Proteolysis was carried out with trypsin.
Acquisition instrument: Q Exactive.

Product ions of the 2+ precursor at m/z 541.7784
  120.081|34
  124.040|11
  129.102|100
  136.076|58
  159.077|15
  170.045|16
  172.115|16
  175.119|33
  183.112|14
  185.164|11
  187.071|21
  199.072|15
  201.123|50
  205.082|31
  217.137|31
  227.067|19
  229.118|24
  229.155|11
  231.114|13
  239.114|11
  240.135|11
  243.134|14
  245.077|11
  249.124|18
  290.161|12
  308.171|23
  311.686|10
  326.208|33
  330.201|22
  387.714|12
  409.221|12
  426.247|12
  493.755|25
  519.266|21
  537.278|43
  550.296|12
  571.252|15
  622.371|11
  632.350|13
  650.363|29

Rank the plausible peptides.
#1 GLHTQIVEDA - very high, 99%

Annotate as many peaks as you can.
187.071 y2-H2O, 205.082 y2, 290.161 b3-H2O, 308.171 b3, 409.221 b4, 519.266 b5-H2O, 537.278 b5, 622.371 a6, 632.350 b6-H2O, 650.363 b6

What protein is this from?
Zf-CHY-domain-containing protein (CC77DRAFT_1032968, A0A177DFP0, Alternaria alternata), residues 877 to 886 (other genes whose proteins hold it: 1).

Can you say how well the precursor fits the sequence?
Theoretical m/z 541.7775; mass error +1.7 ppm.

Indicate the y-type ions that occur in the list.
y2.